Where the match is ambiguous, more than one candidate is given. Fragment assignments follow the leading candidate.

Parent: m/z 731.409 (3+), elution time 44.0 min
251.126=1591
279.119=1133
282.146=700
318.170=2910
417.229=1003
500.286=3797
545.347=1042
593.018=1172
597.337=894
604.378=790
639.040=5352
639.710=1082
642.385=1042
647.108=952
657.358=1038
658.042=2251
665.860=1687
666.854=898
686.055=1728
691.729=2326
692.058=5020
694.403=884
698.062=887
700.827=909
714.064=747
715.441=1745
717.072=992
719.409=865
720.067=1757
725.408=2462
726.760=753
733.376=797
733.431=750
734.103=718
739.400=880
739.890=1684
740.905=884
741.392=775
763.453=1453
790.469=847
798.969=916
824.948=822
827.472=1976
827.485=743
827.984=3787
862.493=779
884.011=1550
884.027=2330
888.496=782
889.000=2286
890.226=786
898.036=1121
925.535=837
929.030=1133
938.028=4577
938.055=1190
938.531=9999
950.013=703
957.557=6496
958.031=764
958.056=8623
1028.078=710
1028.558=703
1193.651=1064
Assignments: 938.531 b15^2 M+1, 958.056 y16^2 M+1, 957.557 y16^2, 938.028 b15^2, 500.286 y9^2, 318.170 y3, 725.408 precursor-H2O^3, 827.472 y14^2, 715.441 y7, 665.860 b10^2, 251.126 a2, 884.011 y15^2, 279.119 b2, 929.030 b15-H2O^2, 1193.651 b9, 642.385 y11^2, 417.229 y4, 597.337 b9^2, 739.400 b11^2, 888.496 b14^2, 862.493 y8, 1028.078 b17-H2O^2, 1028.558 b17-NH3^2
Peptide call: FMFLEQLRKHFGIKVPTT
P(correct): 99%
Not ruled out: -
Calculated monoisotopic mass: 2191.1976 Da
Share of listed intensity explained: 51%
Cleavages seen: 9 of 17
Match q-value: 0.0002
From protein: Mitochondrial dicarboxylate carrier (Slc25a10, Q9QZD8)
Organism: Mus musculus
Neutral mass: 2191.205 Da
Stretches of unproven order: F1-M2, E5-L7, R8-K9, G12-K14, P16-T18

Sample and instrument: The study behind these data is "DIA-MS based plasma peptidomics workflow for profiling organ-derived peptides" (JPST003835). The origin of the sample is Mus musculus. Recorded for this sample: material: liver; extract: endogenous peptide extract. Prep note: protease digestion skipped. Instrument for these spectra: timsTOF HT.